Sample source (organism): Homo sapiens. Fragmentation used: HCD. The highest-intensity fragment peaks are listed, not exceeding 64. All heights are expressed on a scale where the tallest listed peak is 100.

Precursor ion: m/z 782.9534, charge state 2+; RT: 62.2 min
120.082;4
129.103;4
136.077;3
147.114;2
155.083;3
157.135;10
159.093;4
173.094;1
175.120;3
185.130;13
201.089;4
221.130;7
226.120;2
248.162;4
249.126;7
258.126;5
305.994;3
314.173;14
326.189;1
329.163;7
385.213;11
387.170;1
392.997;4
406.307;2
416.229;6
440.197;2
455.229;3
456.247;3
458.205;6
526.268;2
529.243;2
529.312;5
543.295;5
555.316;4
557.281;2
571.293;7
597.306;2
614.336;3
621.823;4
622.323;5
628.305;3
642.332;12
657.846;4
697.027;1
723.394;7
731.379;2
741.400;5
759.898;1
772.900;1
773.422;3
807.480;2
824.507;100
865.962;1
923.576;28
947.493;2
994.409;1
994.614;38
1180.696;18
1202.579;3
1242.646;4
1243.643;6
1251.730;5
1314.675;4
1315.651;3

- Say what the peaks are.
  175.120: y1; 416.229: y4; 529.312: y5; 824.507: y8; 923.576: y9; 994.614: y10; 1180.696: y11; 1251.730: y12; 185.130: b2; 314.173: b3; 385.213: b4; 571.293: b5; 642.332: b6; 741.400: b7; 807.480: y8-NH3; 723.394: b7-H2O; 157.135: a2; 543.295: a5; 614.336: a6; 155.083: int. GP; 173.094: int. EA-CO; 201.089: int. EA; 258.126: int. AW; 329.163: int. AWA; 387.170: int. EAW; 458.205: int. EAWA; 159.093: imm(W)

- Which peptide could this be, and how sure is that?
  ALEAWAVPVVLGPSR
Confidence: 0.99
Also possible: nothing close

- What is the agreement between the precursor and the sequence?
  +9.5 ppm, based on a calculated m/z of 782.9459.

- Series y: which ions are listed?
  y1, y4, y5, y8, y9, y10, y11 and y12.

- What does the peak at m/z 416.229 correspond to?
  m/z 416.229 is labelled y4, which refers to the last 4 residues (GPSR), charge 1+.

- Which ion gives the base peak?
  The peak at m/z 824.507 belongs to y8, i.e. the last 8 residues (PVVLGPSR), charge 1+.